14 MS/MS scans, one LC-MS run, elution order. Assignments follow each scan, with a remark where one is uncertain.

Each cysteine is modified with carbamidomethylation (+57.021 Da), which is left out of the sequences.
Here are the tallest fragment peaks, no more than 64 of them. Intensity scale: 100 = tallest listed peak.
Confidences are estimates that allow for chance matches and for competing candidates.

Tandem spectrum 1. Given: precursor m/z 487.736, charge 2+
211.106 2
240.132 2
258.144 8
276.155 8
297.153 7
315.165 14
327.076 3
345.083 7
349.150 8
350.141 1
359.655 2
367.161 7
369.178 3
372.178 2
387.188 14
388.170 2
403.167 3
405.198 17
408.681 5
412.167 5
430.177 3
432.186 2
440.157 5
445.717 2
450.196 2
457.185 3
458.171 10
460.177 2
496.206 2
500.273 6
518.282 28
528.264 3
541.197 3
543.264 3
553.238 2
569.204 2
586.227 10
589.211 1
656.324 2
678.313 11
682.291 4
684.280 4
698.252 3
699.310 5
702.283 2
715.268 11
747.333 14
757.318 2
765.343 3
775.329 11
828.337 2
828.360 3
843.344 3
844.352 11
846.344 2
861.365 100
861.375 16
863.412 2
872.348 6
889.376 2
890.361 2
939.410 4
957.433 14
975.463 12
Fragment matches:
- y2, 276.155
- y3, 405.198
- y4, 518.282
- y5, 678.313
- y6, 747.333
- y7, 861.375
- b3, 297.153
- b4, 457.185
- b6, 699.310
- b7, 828.360
- y2-H2O, 258.144
- y3-H2O, 387.188
- y3-NH3, 388.170
- y4-H2O, 500.273
- y7-NH3, 844.352
- b2-NH3, 211.106
- b4-NH3, 440.157
- b5-NH3, 553.238
- b6-NH3, 682.291
- int LEE, 372.178
Candidate sequences:
1) LNS(-18.01)CLEEK 90%

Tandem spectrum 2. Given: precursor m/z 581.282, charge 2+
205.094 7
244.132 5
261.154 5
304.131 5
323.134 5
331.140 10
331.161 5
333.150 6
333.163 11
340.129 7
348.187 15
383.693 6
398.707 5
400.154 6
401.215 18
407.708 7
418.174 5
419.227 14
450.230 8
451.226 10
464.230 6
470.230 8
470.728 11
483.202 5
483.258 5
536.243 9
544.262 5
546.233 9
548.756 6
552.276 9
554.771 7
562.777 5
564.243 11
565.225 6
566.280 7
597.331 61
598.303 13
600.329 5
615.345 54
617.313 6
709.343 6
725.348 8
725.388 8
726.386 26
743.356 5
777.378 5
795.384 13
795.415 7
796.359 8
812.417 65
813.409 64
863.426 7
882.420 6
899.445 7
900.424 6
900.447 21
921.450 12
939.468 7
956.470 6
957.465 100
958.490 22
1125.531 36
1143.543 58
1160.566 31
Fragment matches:
- y2, 261.154
- y3, 348.187
- y4, 419.227
- y6, 615.345
- y7, 726.386
- y8, 813.409
- y9, 900.447
- y10, 957.465
- b2, 205.094
- y2-NH3, 244.132
- y3-NH3, 331.161
- y4-H2O, 401.215
- y6-H2O, 597.331
- y7-NH3, 709.343
- y8-H2O, 795.384
- y9-H2O, 882.420
- y10-H2O, 939.468
- y10-H2O^2, 470.230
- y10-NH3^2, 470.728
- y11-NH3^2, 544.262
- b4-H2O, 331.140
- b5-H2O, 418.174
- b9-H2O, 796.359
Candidate sequences:
1) GFGSSQ(-17.03)PVASNK 75%

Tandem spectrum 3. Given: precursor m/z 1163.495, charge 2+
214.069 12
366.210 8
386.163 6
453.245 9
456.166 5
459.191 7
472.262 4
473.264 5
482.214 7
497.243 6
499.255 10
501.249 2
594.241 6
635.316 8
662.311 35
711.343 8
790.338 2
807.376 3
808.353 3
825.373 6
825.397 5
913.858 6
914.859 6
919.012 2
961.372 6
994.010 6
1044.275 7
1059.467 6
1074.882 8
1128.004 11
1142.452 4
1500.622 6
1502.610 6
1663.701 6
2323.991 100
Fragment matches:
- y11, 1059.467
- y15, 1500.622
- y16, 1663.701
- y17^2, 913.858
- b4, 386.163
- b5, 499.255
- b6, 662.311
- b7, 825.373
- b7-H2O, 807.376
- b7-NH3, 808.353
- int GIYY, 497.243
Candidate sequences:
1) DVNGIYYPDNDPDLEGGDGDGK selected as M+1 60%

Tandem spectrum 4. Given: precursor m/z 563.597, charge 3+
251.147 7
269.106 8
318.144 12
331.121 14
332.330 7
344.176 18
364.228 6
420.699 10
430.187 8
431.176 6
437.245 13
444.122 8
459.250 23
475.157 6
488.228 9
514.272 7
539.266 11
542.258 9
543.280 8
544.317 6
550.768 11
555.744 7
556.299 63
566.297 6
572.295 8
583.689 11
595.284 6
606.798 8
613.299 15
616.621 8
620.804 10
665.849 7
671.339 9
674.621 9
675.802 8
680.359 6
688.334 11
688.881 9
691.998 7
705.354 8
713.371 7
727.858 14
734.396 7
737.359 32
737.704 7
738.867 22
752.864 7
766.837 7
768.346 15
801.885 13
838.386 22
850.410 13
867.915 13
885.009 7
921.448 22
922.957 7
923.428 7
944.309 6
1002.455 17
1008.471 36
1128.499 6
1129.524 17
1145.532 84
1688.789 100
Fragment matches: -
Candidate sequences: not identified

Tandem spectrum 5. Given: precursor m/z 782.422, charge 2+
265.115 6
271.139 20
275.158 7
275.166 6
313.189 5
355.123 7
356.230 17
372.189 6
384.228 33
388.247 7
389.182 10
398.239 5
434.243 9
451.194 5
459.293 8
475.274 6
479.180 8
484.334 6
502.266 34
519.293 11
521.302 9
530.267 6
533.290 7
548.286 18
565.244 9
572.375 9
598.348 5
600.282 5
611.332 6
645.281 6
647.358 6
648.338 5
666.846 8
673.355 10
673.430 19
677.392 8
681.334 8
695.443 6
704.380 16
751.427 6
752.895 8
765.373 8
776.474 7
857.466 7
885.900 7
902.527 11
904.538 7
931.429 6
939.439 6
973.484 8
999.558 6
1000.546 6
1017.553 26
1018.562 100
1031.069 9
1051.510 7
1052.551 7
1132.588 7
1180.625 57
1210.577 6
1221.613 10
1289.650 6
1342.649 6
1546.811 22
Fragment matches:
- y2, 275.166
- y4, 459.293
- y5, 572.375
- y6, 673.430
- y8, 902.527
- y9, 1017.553
- y10, 1180.625
- y11^2, 647.358
- y12^2, 704.380
- b3, 271.139
- b4, 384.228
- b12, 1289.650
- y9-H2O, 999.558
- y9-NH3, 1000.546
- b5-NH3, 530.267
- b6-NH3, 645.281
- a4, 356.230
- int ALQ, 313.189
Candidate sequences:
1) GVNIYN(+0.98)QTTLALQK 95%

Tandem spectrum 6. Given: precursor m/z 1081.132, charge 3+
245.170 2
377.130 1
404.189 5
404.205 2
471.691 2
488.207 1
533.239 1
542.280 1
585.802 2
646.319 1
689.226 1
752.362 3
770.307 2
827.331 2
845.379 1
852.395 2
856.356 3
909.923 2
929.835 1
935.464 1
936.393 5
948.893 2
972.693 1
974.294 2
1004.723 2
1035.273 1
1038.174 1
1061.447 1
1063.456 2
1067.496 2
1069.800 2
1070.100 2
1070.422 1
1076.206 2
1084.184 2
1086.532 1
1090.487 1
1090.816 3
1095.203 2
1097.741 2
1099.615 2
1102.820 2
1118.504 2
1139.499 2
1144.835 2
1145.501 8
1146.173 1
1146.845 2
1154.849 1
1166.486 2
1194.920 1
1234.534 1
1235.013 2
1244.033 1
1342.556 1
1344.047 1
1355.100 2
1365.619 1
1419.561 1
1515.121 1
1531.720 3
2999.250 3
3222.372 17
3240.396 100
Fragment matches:
- y3, 404.189
- y4, 533.239
- y5, 646.319
- y9, 1063.456
- y13^2, 770.307
- y14^2, 827.331
- y23^2, 1342.556
- y26^2, 1515.121
- b13, 1531.720
- b24^2, 1355.100
- y17-H2O^2, 948.893
- y19-NH3^2, 1070.422
- b21-NH3^2, 1145.501
Candidate sequences:
1) VLN(+0.98)MVHQM(+15.99)DLEGFGNCTNTGACEIECPK 40%
2) VLNMVHQM(+15.99)DLEGFGNCTNTGACEIECPK selected as M+1 15%
3) VLNMVHQM(+15.99)DLEGFGN(+0.98)CTNTGACEIECPK 10%
4) VLN(+0.98)M(+15.99)VHQMDLEGFGNCTNTGACEIECPK 5%

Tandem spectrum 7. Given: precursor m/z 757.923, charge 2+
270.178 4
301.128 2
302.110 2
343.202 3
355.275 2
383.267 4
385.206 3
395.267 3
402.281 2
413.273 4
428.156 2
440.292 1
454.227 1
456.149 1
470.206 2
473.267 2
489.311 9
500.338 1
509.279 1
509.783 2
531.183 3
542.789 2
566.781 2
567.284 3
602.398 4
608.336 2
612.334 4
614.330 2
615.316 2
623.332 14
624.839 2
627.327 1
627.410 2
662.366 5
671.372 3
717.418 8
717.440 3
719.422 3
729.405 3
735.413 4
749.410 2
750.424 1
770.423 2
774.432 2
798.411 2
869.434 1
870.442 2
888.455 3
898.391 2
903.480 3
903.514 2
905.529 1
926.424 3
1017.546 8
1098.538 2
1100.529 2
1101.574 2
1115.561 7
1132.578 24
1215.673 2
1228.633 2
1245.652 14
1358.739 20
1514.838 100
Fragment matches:
- y3, 402.281
- y4, 489.311
- y5, 602.398
- y6, 717.418
- y7, 903.514
- y8, 1017.546
- y8^2, 509.279
- y9, 1132.578
- y9^2, 566.781
- y10, 1245.652
- y10^2, 623.332
- y11, 1358.739
- y12^2, 729.405
- b3, 270.178
- b4, 383.267
- b6, 612.334
- b7, 798.411
- y9-NH3, 1115.561
- y10-NH3, 1228.633
- y10-H2O^2, 614.330
- y11-NH3^2, 671.372
- a7, 770.423
- prec-NH3^2, 749.410
- prec, 1514.838
- int NW, 301.128
- int DNWD, 531.183
- y9^2 isotope, 567.284
Candidate sequences:
1) GVILDNWDLSVKR 99%

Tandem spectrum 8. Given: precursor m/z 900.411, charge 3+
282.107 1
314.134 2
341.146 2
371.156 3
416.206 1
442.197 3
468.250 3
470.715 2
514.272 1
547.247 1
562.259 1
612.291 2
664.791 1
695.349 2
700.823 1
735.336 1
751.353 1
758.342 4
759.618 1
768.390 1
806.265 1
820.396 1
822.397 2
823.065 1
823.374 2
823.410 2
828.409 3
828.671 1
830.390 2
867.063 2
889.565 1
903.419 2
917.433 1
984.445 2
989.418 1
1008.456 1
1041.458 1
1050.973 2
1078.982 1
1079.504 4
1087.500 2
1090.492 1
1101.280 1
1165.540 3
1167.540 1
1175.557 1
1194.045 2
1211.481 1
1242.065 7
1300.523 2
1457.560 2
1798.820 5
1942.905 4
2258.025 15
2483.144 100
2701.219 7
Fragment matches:
- y4, 468.250
- y7^2, 416.206
- y9^2, 562.259
- y17, 1942.905
- y19^2, 1078.982
- y20, 2258.025
- y23, 2483.144
- y23^2, 1242.065
- b3, 314.134
- b4, 371.156
- b5, 442.197
- b10, 984.445
- int DPGA, 341.146
Candidate sequences:
1) TDPGATDVNLDGFSSVYEHPEYSAK 90%

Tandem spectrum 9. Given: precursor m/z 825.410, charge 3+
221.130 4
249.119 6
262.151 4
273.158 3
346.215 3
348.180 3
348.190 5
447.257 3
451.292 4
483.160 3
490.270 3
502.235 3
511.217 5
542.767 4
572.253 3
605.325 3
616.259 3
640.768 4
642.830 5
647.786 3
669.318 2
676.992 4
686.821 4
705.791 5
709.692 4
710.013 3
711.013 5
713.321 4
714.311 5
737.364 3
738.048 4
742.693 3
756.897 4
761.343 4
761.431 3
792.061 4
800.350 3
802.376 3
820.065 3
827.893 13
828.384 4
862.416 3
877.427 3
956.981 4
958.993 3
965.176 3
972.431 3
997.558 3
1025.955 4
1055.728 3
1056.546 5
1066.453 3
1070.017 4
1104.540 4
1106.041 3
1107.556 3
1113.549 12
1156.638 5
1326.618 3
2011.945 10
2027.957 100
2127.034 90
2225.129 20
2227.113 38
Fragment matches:
- y2, 262.151
- y5, 605.325
- y9, 1056.546
- y11^2, 642.830
- y17^2, 956.981
- y18, 2027.957
- y19, 2127.034
- y20^2, 1113.549
- b2, 249.119
- b3, 348.190
- b4, 447.257
- y20-H2O^2, 1104.540
- a2, 221.130
Candidate sequences:
1) TFVVN(+0.98)GDQTNLEVNSIHLTESR 80%
2) TFVVNGDQTN(+0.98)LEVNSIHLTESR 5%

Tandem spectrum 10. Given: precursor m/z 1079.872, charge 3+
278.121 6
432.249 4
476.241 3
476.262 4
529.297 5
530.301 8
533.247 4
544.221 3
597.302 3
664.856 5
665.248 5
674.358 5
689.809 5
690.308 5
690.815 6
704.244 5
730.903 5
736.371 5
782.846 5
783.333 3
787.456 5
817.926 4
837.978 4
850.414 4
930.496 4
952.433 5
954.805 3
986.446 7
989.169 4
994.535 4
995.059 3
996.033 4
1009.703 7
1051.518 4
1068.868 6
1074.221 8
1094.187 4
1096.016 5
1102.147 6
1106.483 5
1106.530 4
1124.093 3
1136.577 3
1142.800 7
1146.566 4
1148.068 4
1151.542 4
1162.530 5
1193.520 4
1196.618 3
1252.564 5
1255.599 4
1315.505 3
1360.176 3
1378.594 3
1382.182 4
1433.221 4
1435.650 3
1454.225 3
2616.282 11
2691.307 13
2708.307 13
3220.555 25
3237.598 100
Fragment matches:
- y4, 432.249
- y5, 529.297
- y10, 1106.483
- y11, 1193.520
- y13, 1378.594
- y13^2, 689.809
- y15^2, 782.846
- y20^2, 1051.518
- y25, 2616.282
- y27^3, 954.805
- b6, 736.371
- b7, 850.414
- b10, 1136.577
- b17^2, 930.496
- b18^2, 994.535
- b21^2, 1146.566
- b27^2, 1454.225
- b12-H2O^2, 664.856
- b25-H2O, 2691.307
- prec, 3237.598
- y13^2 isotope, 690.308
- y13^2 2nd isotope, 690.815
Candidate sequences:
1) EFVFVNNGTKPLIITN(+0.98)AQGSCGCTVPTSPK 45%

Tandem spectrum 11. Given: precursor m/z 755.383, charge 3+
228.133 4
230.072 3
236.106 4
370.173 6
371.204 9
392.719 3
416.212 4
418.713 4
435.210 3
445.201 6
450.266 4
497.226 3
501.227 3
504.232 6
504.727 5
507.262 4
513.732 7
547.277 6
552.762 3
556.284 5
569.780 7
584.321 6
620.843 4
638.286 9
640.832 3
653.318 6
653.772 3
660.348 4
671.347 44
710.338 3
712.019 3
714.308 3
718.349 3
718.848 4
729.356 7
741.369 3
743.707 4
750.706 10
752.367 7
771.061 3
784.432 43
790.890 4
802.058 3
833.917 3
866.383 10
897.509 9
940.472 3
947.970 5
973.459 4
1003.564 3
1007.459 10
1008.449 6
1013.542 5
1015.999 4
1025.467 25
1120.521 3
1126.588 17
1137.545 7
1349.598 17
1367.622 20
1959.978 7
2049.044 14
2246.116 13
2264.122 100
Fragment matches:
- y3, 371.204
- y5, 584.321
- y6, 671.347
- y7, 784.432
- y7^2, 392.719
- y8, 897.509
- y10, 1126.588
- y19, 2049.044
- b7, 752.367
- b10, 1025.467
- b11^2, 569.780
- b13, 1367.622
- y18-H2O, 1959.978
- b4-H2O, 370.173
- b10-H2O, 1007.459
- b10-NH3, 1008.449
- b10-H2O^2, 504.232
- b10-NH3^2, 504.727
- b13-H2O, 1349.598
- prec, 2264.122
- int NL, 228.133
Candidate sequences:
1) TNATHNLDGTLNDLLSNVSHK 90%

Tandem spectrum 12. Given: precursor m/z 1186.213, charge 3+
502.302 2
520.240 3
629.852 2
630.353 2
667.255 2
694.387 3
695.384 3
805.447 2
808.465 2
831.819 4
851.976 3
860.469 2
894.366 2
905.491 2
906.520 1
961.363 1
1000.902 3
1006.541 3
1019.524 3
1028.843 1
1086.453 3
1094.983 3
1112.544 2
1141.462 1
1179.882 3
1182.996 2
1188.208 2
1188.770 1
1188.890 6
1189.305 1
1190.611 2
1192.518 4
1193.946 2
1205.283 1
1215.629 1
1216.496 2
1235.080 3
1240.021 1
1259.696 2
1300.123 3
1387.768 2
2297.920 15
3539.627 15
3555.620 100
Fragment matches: -
Candidate sequences: unknown

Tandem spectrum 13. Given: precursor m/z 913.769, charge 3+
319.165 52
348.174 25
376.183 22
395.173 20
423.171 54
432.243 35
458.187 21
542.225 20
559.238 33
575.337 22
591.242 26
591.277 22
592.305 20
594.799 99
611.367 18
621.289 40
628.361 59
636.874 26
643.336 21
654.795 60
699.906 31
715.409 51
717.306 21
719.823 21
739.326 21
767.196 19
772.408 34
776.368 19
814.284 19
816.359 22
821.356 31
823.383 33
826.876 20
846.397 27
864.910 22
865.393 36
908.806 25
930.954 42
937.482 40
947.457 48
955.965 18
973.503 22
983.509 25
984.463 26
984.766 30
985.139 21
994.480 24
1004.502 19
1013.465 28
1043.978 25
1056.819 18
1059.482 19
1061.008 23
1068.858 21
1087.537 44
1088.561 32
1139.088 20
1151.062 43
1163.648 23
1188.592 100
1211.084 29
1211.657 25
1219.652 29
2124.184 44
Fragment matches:
- y3, 319.165
- y4, 432.243
- y6, 628.361
- y7, 715.409
- y8, 772.408
- y10, 973.503
- y12, 1087.537
- y13, 1188.592
- y13^2, 594.799
- y17^2, 823.383
- y21^2, 1061.008
- b4, 423.171
- y18-H2O^2, 864.910
- y18-NH3^2, 865.393
- a4, 395.173
- int DNDI, 458.187
Candidate sequences:
1) AGYMPVNFLTDNDITGGNSGSPVLN(+0.98)GK 85%

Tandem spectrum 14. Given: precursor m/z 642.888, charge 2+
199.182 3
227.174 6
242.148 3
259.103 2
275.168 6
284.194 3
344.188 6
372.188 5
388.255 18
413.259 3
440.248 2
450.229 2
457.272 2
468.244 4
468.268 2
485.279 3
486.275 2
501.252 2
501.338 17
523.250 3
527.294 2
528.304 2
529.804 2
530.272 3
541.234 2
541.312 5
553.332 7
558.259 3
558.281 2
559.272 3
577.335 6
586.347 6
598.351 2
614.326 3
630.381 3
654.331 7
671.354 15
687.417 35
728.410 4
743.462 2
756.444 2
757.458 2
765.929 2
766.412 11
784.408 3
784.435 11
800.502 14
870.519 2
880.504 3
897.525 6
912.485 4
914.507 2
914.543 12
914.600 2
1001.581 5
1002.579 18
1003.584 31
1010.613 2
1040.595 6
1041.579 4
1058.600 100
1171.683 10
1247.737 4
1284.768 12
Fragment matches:
- y2, 275.168
- y3, 388.255
- y4, 501.338
- y5, 687.417
- y6, 800.502
- y7, 914.543
- y8, 1001.581
- y9, 1058.600
- y9^2, 529.804
- y10, 1171.683
- y10^2, 586.347
- b2, 227.174
- b3, 284.194
- b5, 485.279
- b6, 598.351
- b7, 784.435
- b8, 897.525
- b9, 1010.613
- y9-H2O, 1040.595
- y9-NH3, 1041.579
- y10-H2O^2, 577.335
- b5-NH3, 468.244
- b7-H2O, 766.412
- b8-NH3, 880.504
- a2, 199.182
- a7, 756.444
- prec, 1284.768
- int IQ, 242.148
- int GSN, 259.103
- int IGSN, 372.188
- int NLWI, 527.294
- int WIIQ, 541.312
Candidate sequences:
1) LIGSNLWIIQK 99%

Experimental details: The sample analysed here came from Flavobacterium johnsoniae. Conditions of this sample: medium: CYE medium. enzyme=trypsin. The data come from timsTOF Pro.